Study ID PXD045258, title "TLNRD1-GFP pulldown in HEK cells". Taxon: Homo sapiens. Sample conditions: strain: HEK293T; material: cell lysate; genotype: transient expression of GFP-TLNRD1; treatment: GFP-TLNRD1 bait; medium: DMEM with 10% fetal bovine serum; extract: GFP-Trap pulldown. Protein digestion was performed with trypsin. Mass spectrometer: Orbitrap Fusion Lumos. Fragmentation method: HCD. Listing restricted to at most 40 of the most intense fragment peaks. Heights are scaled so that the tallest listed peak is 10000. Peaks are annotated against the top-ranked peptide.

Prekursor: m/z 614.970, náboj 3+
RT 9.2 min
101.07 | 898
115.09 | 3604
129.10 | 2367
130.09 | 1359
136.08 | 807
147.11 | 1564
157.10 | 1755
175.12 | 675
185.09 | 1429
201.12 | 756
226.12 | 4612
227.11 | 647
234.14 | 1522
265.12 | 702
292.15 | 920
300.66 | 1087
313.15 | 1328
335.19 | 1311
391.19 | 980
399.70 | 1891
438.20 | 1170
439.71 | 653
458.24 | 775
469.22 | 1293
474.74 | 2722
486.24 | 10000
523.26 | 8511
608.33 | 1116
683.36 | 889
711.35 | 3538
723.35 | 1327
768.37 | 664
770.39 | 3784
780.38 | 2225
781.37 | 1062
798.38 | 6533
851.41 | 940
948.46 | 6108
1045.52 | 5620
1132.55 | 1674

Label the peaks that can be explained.
486.24 is b4 | 523.26 is y10^2 | 798.38 is b7 | 948.46 is y9 | 1045.52 is y10 | 226.12 is int(PQ) | 770.39 is a7 | 711.35 is b6 | 474.74 is y9^2 | 129.10 is y1-H2O | 780.38 is b7-H2O | 399.70 is b7^2 | 157.10 is int(SP-CO) | 1132.55 is y11 | 147.11 is y1 | 234.14 is y2 | 185.09 is int(SP) | 130.09 is y1-NH3 | 313.15 is int(PQS) | 723.35 is y7 | 335.19 is y3 | 469.22 is b4-NH3 | 438.20 is int(PPQD) | 608.33 is y6 | 391.19 is b7-NH3^2 | 851.41 is y8 | 292.15 is b5^2 | 101.07 is Imm-Q | 683.36 is a6 | 458.24 is a4 | 201.12 is int(VT) | 439.71 is b8-NH3^2 | 227.11 is b2-NH3

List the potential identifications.
SRQNPQSPPQDSSVTSK
Chance of being right: 0.99

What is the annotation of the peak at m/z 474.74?
That's y9^2 at m/z 474.74, in other words the last 9 residues (PQDSSVTSK), charge 2+.

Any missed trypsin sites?
1 (after R2).

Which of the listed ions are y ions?
y1, y2, y3, y6, y7, y8, y9, y10 and y11.

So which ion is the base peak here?
m/z 486.24 = b4; the first 4 residues (SRQN), charge 1+.